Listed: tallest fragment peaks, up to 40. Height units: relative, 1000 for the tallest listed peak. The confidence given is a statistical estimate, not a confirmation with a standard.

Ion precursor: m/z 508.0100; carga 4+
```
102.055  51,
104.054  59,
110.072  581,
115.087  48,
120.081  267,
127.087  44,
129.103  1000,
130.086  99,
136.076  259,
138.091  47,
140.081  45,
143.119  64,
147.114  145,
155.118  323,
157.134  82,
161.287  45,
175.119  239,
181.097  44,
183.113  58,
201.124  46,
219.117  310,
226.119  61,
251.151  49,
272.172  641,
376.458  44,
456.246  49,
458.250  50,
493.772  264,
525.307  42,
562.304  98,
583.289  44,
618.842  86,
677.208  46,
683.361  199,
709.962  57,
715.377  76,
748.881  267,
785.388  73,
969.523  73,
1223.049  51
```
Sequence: M(ox)VASKMELHALSTGREPR 0.85
Modified residues: oxidation on M1 | Error: -6.7 ppm | Share of listed intensity explained: 53% | Cleavages seen: 9 of 17 | Protein's organism: Homo sapiens | Order taken from the database: M1-K5, L11-S12, T13-E16
Annotation:
y1	175.119
y2	272.172
y6	715.377
y8^2	458.250
y9^2	493.772
y10^2	562.304
y11^2	618.842
y12^2	683.361
y13^2	748.881
y7-NH3	785.388
y9-NH3	969.523
b2-CH4SO	183.113
a2	219.117
internal LS	201.124
internal LH	251.151
imm. E	102.055
imm. M	104.054
imm. H	110.072

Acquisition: The biological source of the sample is Homo sapiens. The sample: material: peripheral blood mononuclear cells; treatment: inflammatory stimulation; extract: cytoplasmic protein fraction; method: Q Exactive, shotgun LC-MS/MS. Protein cleavage by trypsin. These are HCD spectra.